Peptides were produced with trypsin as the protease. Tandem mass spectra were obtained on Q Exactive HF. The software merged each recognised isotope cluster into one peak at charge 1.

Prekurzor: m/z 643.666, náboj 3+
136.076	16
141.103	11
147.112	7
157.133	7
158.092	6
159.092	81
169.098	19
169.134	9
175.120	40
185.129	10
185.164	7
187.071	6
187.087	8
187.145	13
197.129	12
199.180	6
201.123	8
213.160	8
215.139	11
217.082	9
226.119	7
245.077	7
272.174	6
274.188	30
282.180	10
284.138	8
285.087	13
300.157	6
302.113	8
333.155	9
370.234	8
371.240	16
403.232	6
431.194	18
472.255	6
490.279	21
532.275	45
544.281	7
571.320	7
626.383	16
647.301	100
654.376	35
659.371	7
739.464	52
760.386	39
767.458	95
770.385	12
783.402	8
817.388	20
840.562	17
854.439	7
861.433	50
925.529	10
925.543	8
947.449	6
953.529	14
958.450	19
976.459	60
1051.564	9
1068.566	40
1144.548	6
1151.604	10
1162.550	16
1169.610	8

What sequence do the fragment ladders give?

Given a precursor m/z of 643.666 and a charge of 3+, the neutral mass equals 1927.976 Da.

With water plus a proton (19.018) as the starting point, the y ladder from the C-terminus reads:
y1 175.120: +156.102 = R
y2 274.188: +99.068 = V
y3 403.232: +129.044 = E
y4 532.275: +129.043 = E
y5 647.301: +115.026 = D
y6 760.386: +113.085 = L/I
y7 861.433: +101.047 = T
y8 976.459: +115.026 = D
y9 1162.550: +186.091 = W
The whole peptide (MH+) lies 766.43 above the last y ion, matching residues left unassigned

Stepping through the b ions from the N-terminus, beginning from a proton (1.007):
b2 215.139: +214.132 = a gap consistent with L/I + T
b3 371.240: +156.101 = R
b5 654.376: +283.136 = a gap consistent with P + W
b6 767.458: +113.082 = L/I
b7 953.529: +186.071 = W
b8 1068.566: +115.037 = D
b9 1169.610: +101.044 = T

So far the sequence reads {214.132}R{283.136}LWDTLDEEVR, with masses in place of the unread parts. Any L could be I.

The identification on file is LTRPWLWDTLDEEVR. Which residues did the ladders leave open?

- LT: calculated 214.132, observed 214.132
- PW: calculated 283.132, observed 283.136
Total: 1927.979 Da calculated, 1927.976 Da from the precursor.

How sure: 99%
Peak assignments: 158.092 (y1-NH3), 159.092 (imm(W)), 175.120 (y1), 187.145 (a2), 197.129 (b2-H2O), 215.139 (b2), 217.082 (int DT), 245.077 (int DE), 274.188 (y2), 284.138 (int PW), 302.113 (int WD), 371.240 (b3), 403.232 (y3), 532.275 (y4), 626.383 (a5), 647.301 (y5), 654.376 (b5), 739.464 (a6), 760.386 (y6), 767.458 (b6), 861.433 (y7), 925.543 (a7), 953.529 (b7), 958.450 (y8-H2O), 976.459 (y8), 1068.566 (b8), 1151.604 (b9-H2O), 1162.550 (y9), 1169.610 (b9)